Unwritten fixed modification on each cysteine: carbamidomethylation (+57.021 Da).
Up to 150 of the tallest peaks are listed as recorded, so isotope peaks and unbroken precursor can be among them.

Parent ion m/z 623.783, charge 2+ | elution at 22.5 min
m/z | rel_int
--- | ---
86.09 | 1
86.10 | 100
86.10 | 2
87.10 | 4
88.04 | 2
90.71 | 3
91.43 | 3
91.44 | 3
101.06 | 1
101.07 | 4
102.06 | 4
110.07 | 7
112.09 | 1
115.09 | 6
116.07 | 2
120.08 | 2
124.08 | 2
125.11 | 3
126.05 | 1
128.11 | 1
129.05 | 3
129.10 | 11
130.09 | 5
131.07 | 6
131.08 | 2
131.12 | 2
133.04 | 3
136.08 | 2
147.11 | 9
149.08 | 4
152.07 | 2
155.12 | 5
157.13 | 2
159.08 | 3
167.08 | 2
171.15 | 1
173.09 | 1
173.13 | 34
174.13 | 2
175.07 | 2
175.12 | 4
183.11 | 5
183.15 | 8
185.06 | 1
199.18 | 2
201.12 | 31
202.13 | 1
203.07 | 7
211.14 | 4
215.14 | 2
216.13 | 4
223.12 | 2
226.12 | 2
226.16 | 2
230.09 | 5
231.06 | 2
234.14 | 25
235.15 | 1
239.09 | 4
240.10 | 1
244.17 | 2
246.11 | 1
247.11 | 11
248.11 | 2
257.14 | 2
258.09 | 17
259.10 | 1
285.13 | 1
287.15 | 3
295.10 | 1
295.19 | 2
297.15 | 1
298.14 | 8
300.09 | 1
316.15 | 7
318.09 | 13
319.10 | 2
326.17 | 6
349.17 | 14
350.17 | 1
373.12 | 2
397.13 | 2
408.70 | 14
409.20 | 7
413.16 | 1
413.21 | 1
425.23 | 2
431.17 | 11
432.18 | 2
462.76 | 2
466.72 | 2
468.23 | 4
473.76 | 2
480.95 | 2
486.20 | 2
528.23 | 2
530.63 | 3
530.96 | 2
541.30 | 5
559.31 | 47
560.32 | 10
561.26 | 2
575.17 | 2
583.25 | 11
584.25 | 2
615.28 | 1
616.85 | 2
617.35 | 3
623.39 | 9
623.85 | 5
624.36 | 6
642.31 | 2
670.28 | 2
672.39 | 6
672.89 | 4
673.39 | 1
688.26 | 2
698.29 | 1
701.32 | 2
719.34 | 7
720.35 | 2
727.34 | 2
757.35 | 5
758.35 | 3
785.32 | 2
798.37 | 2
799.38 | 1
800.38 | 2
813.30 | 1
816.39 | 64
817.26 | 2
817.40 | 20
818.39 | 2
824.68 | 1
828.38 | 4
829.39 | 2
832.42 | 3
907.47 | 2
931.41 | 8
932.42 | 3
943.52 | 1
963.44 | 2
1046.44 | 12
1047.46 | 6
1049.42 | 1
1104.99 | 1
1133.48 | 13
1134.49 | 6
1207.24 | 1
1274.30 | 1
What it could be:
1. LSDDPCPIDSK | 0.99
Molecular formula: C51H83N13O21S
Protein: Mediator of RNA polymerase II transcription subunit 14 (Med14, A2ABV5)
Protein positions: 622-632
Neutral mass: 1245.551 Da
Order not shown by the fragments: none
What each peak is: y1 = 147.11, y2 = 234.14, y3 = 349.17, y5 = 559.31, y6 = 719.34, y7 = 816.39, y7++ = 408.70, y8 = 931.41, y9 = 1046.44, y10 = 1133.48, b2 = 201.12, b3 = 316.15, b4 = 431.17, b5 = 528.23, b6 = 688.26, b7 = 785.32, y1-H2O = 129.10, y1-NH3 = 130.09, y2-H2O = 216.13, y5-H2O = 541.30, b2-H2O = 183.11, b3-H2O = 298.14, a2 = 173.13, int SD-CO = 175.07, int PI-CO = 183.15, int SD-H2O = 185.06, int SD = 203.07, int PI = 211.14, int PC-CO = 230.09, int DD = 231.06, int PC = 258.09, int SDD-H2O = 300.09, int SDD = 318.09, int PID = 326.17, int DPC = 373.12, int PIDS = 413.21, int PCPI = 468.23, int CPID = 486.20, int PCPID = 583.25, int PCPIDS = 670.28, imm(L/I) = 86.10, imm(D) = 88.04, imm(C(cam)) = 133.04, imm(L/I) isotope = 87.10, a2 isotope = 174.13, b2 isotope = 202.13, y2 isotope = 235.15, int PC isotope = 259.10, int SDD isotope = 319.10, y3 isotope = 350.17, y7++ isotope = 409.20, b4 isotope = 432.18, y5 isotope = 560.32, int PCPID isotope = 584.25, y6 isotope = 720.35, y7 isotope = 817.40, y8 isotope = 932.42, y10 isotope = 1134.49

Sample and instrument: Source species: Mus musculus. Sample details: strain: B16F10; material: cells; genotype: stable expression of TurboID-MFN2; extract: streptavidin pull-down of biotinylated proteins. Protein cleavage by trypsin. Mass spectrometer: Q Exactive. Fragmentation method: HCD.